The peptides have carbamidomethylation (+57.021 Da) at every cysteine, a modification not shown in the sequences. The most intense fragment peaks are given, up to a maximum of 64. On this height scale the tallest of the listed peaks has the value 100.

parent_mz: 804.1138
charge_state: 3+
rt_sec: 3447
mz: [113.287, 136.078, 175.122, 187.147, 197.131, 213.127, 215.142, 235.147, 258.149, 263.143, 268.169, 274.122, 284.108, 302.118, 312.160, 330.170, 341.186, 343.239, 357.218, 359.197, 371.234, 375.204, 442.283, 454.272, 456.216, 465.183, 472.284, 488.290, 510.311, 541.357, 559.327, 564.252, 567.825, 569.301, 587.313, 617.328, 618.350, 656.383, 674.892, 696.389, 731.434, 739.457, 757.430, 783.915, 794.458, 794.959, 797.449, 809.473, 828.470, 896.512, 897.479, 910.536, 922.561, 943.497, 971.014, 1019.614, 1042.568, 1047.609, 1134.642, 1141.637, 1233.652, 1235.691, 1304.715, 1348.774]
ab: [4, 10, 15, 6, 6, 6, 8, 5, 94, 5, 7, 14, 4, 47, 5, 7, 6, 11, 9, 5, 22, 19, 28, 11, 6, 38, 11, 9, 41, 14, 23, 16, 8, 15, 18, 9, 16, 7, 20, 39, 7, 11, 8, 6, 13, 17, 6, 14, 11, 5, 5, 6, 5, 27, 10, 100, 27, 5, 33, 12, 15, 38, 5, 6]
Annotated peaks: 136.078: Imm-Y, 187.147: a2, 197.131: b2-H2O, 215.142: b2, 268.169: b3-H2O, 357.218: b4, 617.328: y12^2, 783.915: y15^2, 897.479: y17^2, 971.014: y18^2, 1233.652: y12
Ranking: {"LTAAIFNLGYLPGGDKEITTTSK": "90%"}
PTMs: none
Calculated mass: 2409.2791 Da
Explained intensity: 9%
Organism: Brochothrix thermosphacta
Another precursor seems to contribute: SGLLTDPLLHAIAER/2 at m/z 803.46, with 175.122: y1, 258.149: b3, 371.234: b4, 375.204: y3, 472.284: b5, 488.290: y4, 559.327: y5, 587.313: b6, 696.389: y6, 797.449: b8, 809.473: y7, 910.536: b9, 922.561: y8, 1019.614: y9, 1134.642: y10, 1235.691: y11, 1348.774: y12

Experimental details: Proteolytic enzyme: trypsin. Fragmentation: HCD; instrument: Q Exactive HF-X.